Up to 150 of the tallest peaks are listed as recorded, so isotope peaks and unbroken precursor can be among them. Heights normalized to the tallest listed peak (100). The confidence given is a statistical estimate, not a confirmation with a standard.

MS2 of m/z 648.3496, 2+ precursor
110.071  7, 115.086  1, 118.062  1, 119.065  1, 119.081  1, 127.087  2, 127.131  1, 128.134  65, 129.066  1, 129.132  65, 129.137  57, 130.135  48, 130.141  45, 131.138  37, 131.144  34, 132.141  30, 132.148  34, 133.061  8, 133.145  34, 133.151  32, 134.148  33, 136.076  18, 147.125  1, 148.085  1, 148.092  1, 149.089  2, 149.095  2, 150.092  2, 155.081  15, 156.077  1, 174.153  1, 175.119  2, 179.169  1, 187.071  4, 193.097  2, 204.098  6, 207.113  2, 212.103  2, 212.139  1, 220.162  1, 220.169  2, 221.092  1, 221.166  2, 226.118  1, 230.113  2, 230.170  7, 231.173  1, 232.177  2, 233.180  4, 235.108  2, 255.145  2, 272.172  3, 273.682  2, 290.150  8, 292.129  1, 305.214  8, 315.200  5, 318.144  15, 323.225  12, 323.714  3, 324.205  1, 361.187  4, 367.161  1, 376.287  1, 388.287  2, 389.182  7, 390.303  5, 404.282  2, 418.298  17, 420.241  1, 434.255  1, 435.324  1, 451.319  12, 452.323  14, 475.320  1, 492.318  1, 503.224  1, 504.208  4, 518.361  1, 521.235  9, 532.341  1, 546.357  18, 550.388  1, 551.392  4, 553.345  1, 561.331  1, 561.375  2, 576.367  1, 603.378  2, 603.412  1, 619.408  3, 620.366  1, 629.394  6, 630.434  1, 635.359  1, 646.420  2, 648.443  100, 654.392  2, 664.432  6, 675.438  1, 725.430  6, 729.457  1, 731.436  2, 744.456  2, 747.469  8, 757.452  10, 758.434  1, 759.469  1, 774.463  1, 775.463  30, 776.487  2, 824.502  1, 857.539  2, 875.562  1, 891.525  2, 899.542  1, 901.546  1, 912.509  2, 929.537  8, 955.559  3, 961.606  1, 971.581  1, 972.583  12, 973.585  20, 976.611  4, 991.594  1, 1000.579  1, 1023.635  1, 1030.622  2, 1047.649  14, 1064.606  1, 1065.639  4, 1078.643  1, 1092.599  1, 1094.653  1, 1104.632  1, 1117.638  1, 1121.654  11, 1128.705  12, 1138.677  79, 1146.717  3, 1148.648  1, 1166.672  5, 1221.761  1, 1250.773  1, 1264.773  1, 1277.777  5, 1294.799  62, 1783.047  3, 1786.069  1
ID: (+304.21)-IQTQPGYAN
Match confidence: 98%
PTMs: a TMTpro tag on the N-terminus
Formula: C51[13C]7H91N13[15N]2O18
Monoisotopic mass: 1294.6842 Da
Precursor mass error: +0.3 ppm
Matched intensity: 56%
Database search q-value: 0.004
Source protein: Solute carrier family 25 member 3 (Slc25a3, P16036)
Taxon: Rattus norvegicus
Precursor neutral mass: 1294.685 Da
Order taken from the database: T3-Q4, P5-G6, A8-N9
Ions assigned: 204.098 (y2), 367.161 (y3), 521.235 (y5), 418.298 (b1), 546.357 (b2), 775.463 (b4), 929.537 (b6), 1092.599 (b7), 187.071 (y2-NH3), 504.208 (y5-NH3), 629.394 (b3-H2O), 757.452 (b4-H2O), 758.434 (b4-NH3), 912.509 (b6-NH3), 390.303 (a1), 518.361 (a2), 619.408 (a3), 747.469 (a4), 901.546 (a6), 1064.606 (a7), 292.129 (int(GYA)), 318.144 (int(PGY)), 389.182 (int(PGYA)), 136.076 (Y immonium), 305.214 (tag ion), 127.131 (reporter ion), 128.134 (reporter ion), 129.132 (reporter ion), 129.137 (reporter ion), 130.135 (reporter ion), 130.141 (reporter ion), 131.138 (reporter ion), 131.144 (reporter ion), 132.141 (reporter ion), 132.148 (reporter ion), 133.145 (reporter ion), 133.151 (reporter ion), 134.148 (reporter ion)

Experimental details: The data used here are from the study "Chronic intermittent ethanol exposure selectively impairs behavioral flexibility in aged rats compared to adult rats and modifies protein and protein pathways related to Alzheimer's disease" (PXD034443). Material from Rattus norvegicus was analysed. Conditions of this sample: material: hippocampus; time: aged (70 weeks old at start); tmt mix: ethanol gavage and water gavage rats; fraction: 23. Peptides were generated by digestion with trypsin. Mass spectrometer: Q Exactive HF.